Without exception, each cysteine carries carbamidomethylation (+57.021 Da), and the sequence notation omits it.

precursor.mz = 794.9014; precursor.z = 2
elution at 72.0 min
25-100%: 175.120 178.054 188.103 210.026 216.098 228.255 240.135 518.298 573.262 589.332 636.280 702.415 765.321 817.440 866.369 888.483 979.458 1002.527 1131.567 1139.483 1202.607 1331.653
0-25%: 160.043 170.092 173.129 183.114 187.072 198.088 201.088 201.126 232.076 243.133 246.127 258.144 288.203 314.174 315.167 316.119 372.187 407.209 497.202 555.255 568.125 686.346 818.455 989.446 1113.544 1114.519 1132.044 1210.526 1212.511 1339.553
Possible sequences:
1) GSLEAENADLATELR [high]
Modified residues: none; Elemental formula: C65H109N19O27; Explained intensity: 39%; Bond coverage: 11 of 14; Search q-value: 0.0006
Annotated peaks: 175.120 y1+ | 240.135 b3-H2O+ | 258.144 b3+ | 288.203 y2+ | 314.174 int. LEA | 518.298 y4+ | 589.332 y5+ | 702.415 y6+ | 817.440 y7+ | 888.483 y8+ | 1002.527 y9+ | 1113.544 y10-H2O+ | 1131.567 y10+ | 1202.607 y11+ | 1331.653 y12+

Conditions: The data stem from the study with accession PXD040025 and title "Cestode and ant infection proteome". The biological material was derived from Temnothorax nylanderi. The study asks how the cestode Anomotaenia brevis changes its ant intermediate host Temnothorax nylanderi, which lives longer and changes behaviour and colour when infected. Haemolymph proteomes of infected ants and uninfected ants were compared to find parasite-secreted proteins and shifts in host proteins. The enzyme used for digestion was trypsin. Mass spectrometer: Q Exactive HF. Fragmentation method: HCD.